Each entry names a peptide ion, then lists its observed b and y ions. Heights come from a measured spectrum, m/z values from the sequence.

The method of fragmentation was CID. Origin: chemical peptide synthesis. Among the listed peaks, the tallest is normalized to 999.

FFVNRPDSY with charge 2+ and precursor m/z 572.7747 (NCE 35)
182.0812;38 y1,
269.1132;57 y2,
295.1441;446 b2,
381.2083;1 b6 2+,
384.1401;3 y3,
394.2125;102 b3,
425.7063;40 y7 2+,
438.7218;10 b7 2+,
481.1929;284 y4,
482.2378;154 b8 2+,
499.2405;30 y8 2+,
508.2554;36 b4,
637.2940;90 y5,
664.3566;275 b5,
751.3369;444 y6,
761.4093;6 b6,
850.4053;999 y7,
876.4363;85 b7,
963.4683;92 b8,
997.4738;42 y8

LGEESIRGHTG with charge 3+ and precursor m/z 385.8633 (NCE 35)
171.1128;52 b2,
177.0870;13 y2,
264.1379;2 y5 2+,
300.1554;9 b3,
314.1459;1 y3,
320.6799;3 y6 2+,
364.1959;21 y7 2+,
371.1674;4 y4,
393.2112;1 b7 2+,
428.7172;45 y8 2+,
429.1980;23 b4,
490.2514;43 b9 2+,
493.2385;216 y9 2+,
516.2300;1 b5,
521.7493;999 y10 2+,
527.2685;5 y5,
629.3141;1 b6,
640.3525;1 y6,
727.3846;3 y7,
785.4152;1 b7,
856.4272;1 y8

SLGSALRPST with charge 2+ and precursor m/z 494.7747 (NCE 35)
201.1234;299 b2,
207.0975;28 y2,
258.1448;72 b3,
287.1714;5 y5 2+,
304.1503;679 y3,
322.6899;6 y6 2+,
343.2032;7 b7 2+,
345.1768;101 b4,
366.2060;6 y7 2+,
391.7296;20 b8 2+,
394.7167;270 y8 2+,
416.2140;253 b5,
435.2456;134 b9 2+,
451.2587;44 y9 2+,
460.2514;437 y4,
529.2980;150 b6,
573.3355;571 y5,
644.3726;277 y6,
685.3992;932 b7,
731.4046;123 y7,
782.4519;5 b8,
788.4261;999 y8,
869.4839;62 b9,
901.5101;1 y9

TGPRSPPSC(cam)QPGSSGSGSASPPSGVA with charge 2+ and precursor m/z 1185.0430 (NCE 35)
412.2303;42 b4,
430.2296;30 y5,
499.2623;81 b5,
527.2824;999 y6,
596.3151;26 b6,
614.3144;140 y7,
655.3013;2 b13 2+,
685.3515;23 y8,
693.3679;14 b7,
727.3281;7 b15 2+,
770.8441;4 b16 2+,
772.3835;36 y9,
780.3999;76 b8,
799.3548;8 b17 2+,
829.4050;74 y10,
842.8708;27 b18 2+,
878.3894;1 b19 2+,
916.4371;32 y11,
921.9054;10 b20 2+,
940.4305;79 b9,
970.4318;61 b21 2+,
973.4585;104 y12,
1018.9581;10 b22 2+,
1057.4821;10 y23 2+,
1060.4906;96 y13,
1062.4741;140 b23 2+,
1068.4891;619 b10,
1106.0084;254 y24 2+,
1134.5192;17 y25 2+,
1140.5192;519 b25 2+,
1147.5226;14 y14,
1165.5419;25 b11,
1204.5441;12 y15,
1222.5634;38 b12,
1301.5968;442 y16,
1309.5953;75 b13,
1396.6274;97 b14,
1429.6554;54 y17,
1453.6488;71 b15,
1540.6809;106 b16,
1589.6860;28 y18,
1597.7024;43 b17,
1676.7180;6 y19,
1684.7344;46 b18,
1755.7715;316 b19,
1773.7709;11 y20,
1842.8035;940 b20,
1870.8236;129 y21,
1957.8556;22 y22

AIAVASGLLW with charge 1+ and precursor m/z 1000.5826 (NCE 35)
318.1812;7 y2,
355.2340;14 b4,
426.2711;20 b5,
488.2867;10 y4,
513.3031;82 b6,
570.3246;128 b7,
575.3188;40 y5,
646.3559;87 y6,
683.4086;723 b8,
745.4243;80 y7,
796.4927;999 b9,
816.4614;56 y8

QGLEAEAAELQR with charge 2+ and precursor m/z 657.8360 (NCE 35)
186.0873;3 b2,
299.1714;140 b3,
303.1775;220 y2,
344.1928;4 y6 2+,
416.2616;467 y3,
428.2140;126 b4,
444.2327;15 y8 2+,
499.2511;108 b5,
508.7540;6 y9 2+,
545.3042;703 y4,
565.2960;53 y10 2+,
593.8068;16 y11 2+,
616.3413;743 y5,
628.2937;145 b6,
687.3784;999 y6,
699.3308;86 b7,
770.3679;170 b8,
816.4210;813 y7,
887.4581;809 y8,
899.4105;92 b9,
1012.4946;110 b10,
1016.5007;450 y9,
1129.5848;60 y10,
1140.5531;101 b11,
1186.6062;28 y11

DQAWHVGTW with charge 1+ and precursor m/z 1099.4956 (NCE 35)
306.1448;1 y2,
315.1299;13 b3,
363.1663;3 y3,
462.2347;14 y4,
501.2092;39 b4,
599.2936;289 y5,
638.2681;474 b5,
737.3365;999 b6,
785.3729;126 y6,
794.3580;176 b7,
856.4100;75 y7,
895.4057;348 b8,
984.4686;127 y8

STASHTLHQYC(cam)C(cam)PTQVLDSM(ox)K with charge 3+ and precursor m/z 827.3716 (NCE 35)
260.1241;11 b3,
293.1350;11 b6 2+,
294.1482;39 y2,
305.1493;2 y5 2+,
347.1561;13 b4,
354.6835;6 y6 2+,
381.1802;266 y3,
418.2065;51 b8 2+,
469.2366;39 y8 2+,
482.2358;300 b9 2+,
484.2150;100 b5,
496.2072;219 y4,
517.7630;231 y9 2+,
563.7675;180 b10 2+,
585.2627;97 b6,
597.7783;89 y10 2+,
609.2913;344 y5,
643.7828;527 b11 2+,
677.7936;423 y11 2+,
698.3468;127 b7,
708.3597;287 y6,
723.7981;777 b12 2+,
759.3253;145 y12 2+,
772.3245;151 b13 2+,
835.4057;106 b8,
836.4182;121 y7,
886.8776;11 b15 2+,
891.8840;229 y14 2+,
937.4659;406 y8,
963.4643;161 b9,
998.9499;222 y16 2+,
1034.5187;999 y9,
1126.5276;212 b10,
1167.5010;31 b20 2+,
1194.5493;278 y10,
1286.5582;137 b11,
1354.5800;145 y11,
1446.5889;77 b12,
1517.6433;53 y12,
1645.7019;2 y13

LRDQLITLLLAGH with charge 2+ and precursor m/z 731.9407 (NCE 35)
213.0982;115 y2,
284.1353;423 y3,
312.1974;11 y6 2+,
362.7213;32 y7 2+,
370.2267;18 b6 2+,
385.2194;36 b3,
397.2194;256 y4,
477.2926;51 b8 2+,
510.3035;360 y5,
513.2780;53 b4,
533.8346;99 b9 2+,
539.8346;18 y10 2+,
590.3766;36 b10 2+,
597.3481;23 y11 2+,
623.3875;168 y6,
625.8952;57 b11 2+,
626.3621;198 b5,
724.4352;462 y7,
739.4461;178 b6,
837.5193;157 y8,
840.4938;157 b7,
950.6033;35 y9,
953.5778;417 b8,
1066.6619;668 b9,
1078.6619;62 y10,
1179.7460;916 b10,
1193.6888;96 y11,
1250.7831;999 b11,
1307.8046;994 b12

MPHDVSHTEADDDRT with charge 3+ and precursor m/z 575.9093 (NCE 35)
229.1005;47 b2,
241.0968;4 b4 2+,
276.1666;145 y2,
311.1274;5 y5 2+,
334.1471;18 b6 2+,
346.6459;15 y6 2+,
366.1594;47 b3,
391.1936;539 y3,
402.6765;42 b7 2+,
411.1672;8 y7 2+,
453.2003;153 b8 2+,
461.6911;136 y8 2+,
481.1864;67 b4,
506.2205;119 y4,
517.7216;247 b9 2+,
530.2205;130 y9 2+,
553.2402;221 b10 2+,
610.7537;86 b11 2+,
621.2474;160 y5,
623.2708;170 y11 2+,
667.2868;13 b6,
668.2672;509 b12 2+,
680.7842;288 y12 2+,
692.2845;402 y6,
725.7806;143 b13 2+,
749.3137;999 y13 2+,
797.8400;581 y14 2+,
804.3458;116 b7,
821.3271;267 y7,
905.3934;20 b8,
922.3748;162 y8,
1034.4360;2 b9,
1059.4337;9 y9,
1146.4658;4 y10,
1245.5342;15 y11

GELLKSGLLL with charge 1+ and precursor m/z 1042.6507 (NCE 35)
300.1554;38 b3,
358.2700;6 y3,
413.2395;88 b4,
415.2915;3 y4,
502.3235;7 y5,
541.3344;77 b5,
628.3665;145 b6,
630.4185;140 y6,
685.3879;82 b7,
743.5026;65 y7,
798.4720;550 b8,
856.5866;115 y8,
911.5560;999 b9,
985.6292;19 y9